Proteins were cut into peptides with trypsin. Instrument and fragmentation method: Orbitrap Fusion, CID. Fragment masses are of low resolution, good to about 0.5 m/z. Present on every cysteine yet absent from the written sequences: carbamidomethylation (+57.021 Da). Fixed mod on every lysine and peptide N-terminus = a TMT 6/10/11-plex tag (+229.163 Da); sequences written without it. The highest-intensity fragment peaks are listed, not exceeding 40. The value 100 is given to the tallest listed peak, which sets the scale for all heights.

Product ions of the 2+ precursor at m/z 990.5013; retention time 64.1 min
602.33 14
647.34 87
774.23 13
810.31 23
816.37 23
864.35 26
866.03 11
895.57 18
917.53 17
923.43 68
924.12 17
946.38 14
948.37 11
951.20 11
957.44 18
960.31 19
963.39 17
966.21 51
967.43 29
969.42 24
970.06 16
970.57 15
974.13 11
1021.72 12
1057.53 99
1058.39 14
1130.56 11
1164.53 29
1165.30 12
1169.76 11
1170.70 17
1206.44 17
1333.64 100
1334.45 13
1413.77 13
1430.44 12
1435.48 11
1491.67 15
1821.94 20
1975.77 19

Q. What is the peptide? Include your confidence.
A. GMNDYLPGETAIWQR [0.99]

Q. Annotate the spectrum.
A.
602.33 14 y4
647.34 87 b4
774.23 13 ?
810.31 23 b5
816.37 23 ?
864.35 26 ?
866.03 11 ?
895.57 18 ?
917.53 17 ?
923.43 68 b6
924.12 17 ?
946.38 14 ?
948.37 11 ?
951.20 11 ?
957.44 18 ?
960.31 19 y8
963.39 17 ?
966.21 51 ?
967.43 29 ?
969.42 24 ?
970.06 16 ?
970.57 15 ?
974.13 11 ?
1021.72 12 ?
1057.53 99 y9
1058.39 14 y9 13C
1130.56 11 ?
1164.53 29 ?
1165.30 12 ?
1169.76 11 ?
1170.70 17 y10
1206.44 17 b9
1333.64 100 y11
1334.45 13 y11 13C
1413.77 13 ?
1430.44 12 ?
1435.48 11 ?
1491.67 15 b12
1821.94 20 ?
1975.77 19 ?